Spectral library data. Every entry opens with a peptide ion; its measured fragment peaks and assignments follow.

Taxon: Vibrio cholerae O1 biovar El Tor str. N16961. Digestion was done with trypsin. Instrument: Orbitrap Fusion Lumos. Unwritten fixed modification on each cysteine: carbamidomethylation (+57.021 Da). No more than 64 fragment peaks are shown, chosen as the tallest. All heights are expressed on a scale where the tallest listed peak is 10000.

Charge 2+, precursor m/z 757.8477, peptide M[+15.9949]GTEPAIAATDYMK
102.06 : 336 (immonium E)
110.07 : 1901
120.08 : 1189
129.10 : 1091 (y1-H2O)
136.08 : 572 (immonium Y)
141.07 : 614 (b2-CH4SO)
147.11 : 625 (y1)
169.10 : 519
175.12 : 1047
177.07 : 402 (a2)
178.13 : 543
199.18 : 956
205.06 : 2622 (b2)
213.09 : 522
215.14 : 372
219.08 : 341
223.16 : 5771
251.15 : 4888
263.10 : 376
280.13 : 599
282.18 : 611 (int. PAI)
288.10 : 1394 (b3-H2O)
295.11 : 409
299.06 : 551
306.11 : 1392 (b3)
318.11 : 420
359.03 : 337
417.14 : 739 (b4-H2O)
435.16 : 437 (b4)
441.22 : 440 (y3)
499.75 : 378
556.25 : 578 (y4)
571.38 : 380
632.32 : 529
640.33 : 674
657.29 : 757 (y5)
658.06 : 623
728.33 : 1054 (y6)
729.36 : 575
799.37 : 2074 (y7)
816.38 : 544
901.48 : 774
902.47 : 495
912.45 : 1107 (y8)
929.47 : 676
971.58 : 429
983.49 : 650 (y9)
998.48 : 345
1016.51 : 513
1029.49 : 424
1059.55 : 356
1065.54 : 564
1080.54 : 4937 (y10)
1084.68 : 583
1087.53 : 659
1142.58 : 406
1166.59 : 637
1170.58 : 406
1209.58 : 632 (y11)
1234.58 : 512
1245.62 : 359
1246.61 : 383
1262.64 : 2661
1263.64 : 10000
Match confidence: 0.99

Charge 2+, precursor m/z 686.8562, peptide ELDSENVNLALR
101.07 : 735
102.06 : 1033 (a1)
110.07 : 1660
120.08 : 1301
129.10 : 1962
130.09 : 628
136.08 : 1445
147.11 : 1180
157.13 : 622 (int. LA-CO)
172.07 : 1112
173.13 : 778
175.07 : 906 (int. DS-CO)
175.12 : 4666 (y1)
183.11 : 600
185.13 : 887 (int. LA)
185.17 : 747
197.13 : 4070
199.07 : 1581 (int. SE-H2O)
201.12 : 1078
203.07 : 841 (int. DS)
213.16 : 713
215.14 : 8618 (a2)
216.10 : 539
217.08 : 1206 (int. SE)
219.12 : 570
225.12 : 3340 (b2-H2O)
228.13 : 795 (int. NL)
235.12 : 814
243.13 : 1511 (b2)
246.13 : 747
274.12 : 720
288.20 : 3738 (y2)
312.16 : 646
314.10 : 536
330.19 : 633
340.15 : 2035 (b3-H2O)
359.24 : 3213 (y3)
361.03 : 696
409.17 : 1033
427.18 : 1521 (b4-H2O)
441.25 : 634 (int. NVNL)
472.33 : 1858 (y4)
538.22 : 928
545.22 : 594
586.37 : 7285 (y5)
677.38 : 1417
677.87 : 772
689.40 : 867
698.42 : 580
769.34 : 781 (b7-H2O)
782.45 : 594 (y7-NH3)
799.48 : 8452 (y7)
881.48 : 1346
889.46 : 611
911.49 : 790 (y8-NH3)
928.52 : 3540 (y8)
1015.55 : 6240 (y9)
1024.55 : 910
1089.58 : 1011
1112.58 : 684 (y10-H2O)
1113.55 : 861 (y10-NH3)
1130.58 : 10000 (y10)
1137.64 : 981
1234.70 : 657
Match confidence: 0.99

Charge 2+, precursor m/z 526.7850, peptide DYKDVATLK
102.06 : 1290
104.05 : 1304
110.07 : 3801
129.10 : 10000 (y1-H2O)
130.09 : 2546 (y1-NH3)
136.08 : 2627 (immonium Y)
143.12 : 728
147.11 : 4653 (y1)
158.09 : 571
175.12 : 715
186.09 : 567
197.13 : 840
209.14 : 509
233.09 : 464
251.10 : 7324 (a2)
258.15 : 465
260.20 : 1509 (y2)
273.14 : 1594
275.17 : 635
279.10 : 564 (b2)
292.17 : 869 (int. YK)
296.14 : 887
299.14 : 641
301.13 : 2372
361.24 : 1099 (y3)
369.18 : 458
379.23 : 1632 (y7-NH3(2+))
387.19 : 558 (int. DVAT)
387.74 : 3667 (y7(2+))
407.19 : 552 (b3)
409.22 : 761
432.28 : 1182 (y4)
446.18 : 828
464.19 : 1040
469.27 : 7373 (y8(2+))
474.27 : 615
482.26 : 558
515.28 : 479
517.78 : 1453 (precursor-H2O(2+))
518.28 : 1609 (precursor-NH3(2+))
522.22 : 1284 (b4)
531.35 : 2136 (y5)
535.23 : 1361
596.35 : 767
618.26 : 1486
628.37 : 1159 (y6-H2O)
636.28 : 723
646.38 : 9150 (y6)
662.35 : 667
683.38 : 2211
692.32 : 686 (b6)
742.35 : 2220
747.30 : 754
756.47 : 459
765.32 : 1421
774.47 : 6084 (y7)
775.35 : 598
775.49 : 1620
793.37 : 968 (b7)
814.42 : 1299
816.46 : 999
866.44 : 973
888.46 : 498
943.47 : 456
Match confidence: 0.99

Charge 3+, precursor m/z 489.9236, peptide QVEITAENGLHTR
102.06 : 3838 (immonium E)
110.07 : 1501 (immonium H)
129.10 : 2642
136.08 : 4177
145.10 : 3733 (int. TA-CO)
147.11 : 1498
155.08 : 1478 (int. TA-H2O)
169.13 : 2036
173.09 : 4412 (int. TA)
175.12 : 2944 (y1)
182.13 : 3508
183.11 : 9268
185.16 : 1528
197.13 : 3638 (int. IT-H2O)
200.14 : 6250 (a2)
201.09 : 1449 (int. AE)
207.12 : 1992 (y3(2+))
210.12 : 2355 (b2-H2O)
211.11 : 3054 (b2-NH3)
215.14 : 6338 (int. IT)
228.13 : 1730 (b2)
243.13 : 1652 (int. EI)
256.13 : 1577
276.17 : 3828 (y2)
292.17 : 1383 (y5(2+))
326.17 : 1841
339.17 : 2417 (b3-H2O)
340.15 : 2415 (b3-NH3)
349.19 : 2009 (y6(2+))
404.71 : 2937 (y7-H2O(2+))
405.20 : 1718
413.23 : 8159 (y3)
413.71 : 2759 (y7(2+))
449.23 : 4844 (y8(2+))
452.25 : 1710 (b4-H2O)
477.92 : 1554
478.25 : 3320
483.92 : 5679 (precursor-H2O(3+))
499.75 : 8691 (y9(2+))
501.32 : 1677
502.30 : 4922
505.25 : 1771
526.31 : 2290 (y4)
535.29 : 2163
556.30 : 1710 (y10(2+))
583.33 : 6616 (y5)
601.37 : 2959
611.81 : 1659 (y11-H2O(2+))
617.35 : 2371
624.34 : 2034 (b6-H2O)
697.38 : 10000 (y6)
703.37 : 3208
704.38 : 8447
711.45 : 2273
753.38 : 2167 (b7-H2O)
764.43 : 1429
765.37 : 2040
783.35 : 3079
803.44 : 2549
809.39 : 2288 (y7-NH3)
826.42 : 8096 (y7)
897.45 : 5044 (y8)
924.44 : 1564 (b9-H2O)
998.50 : 5615 (y9)
Match confidence: 0.99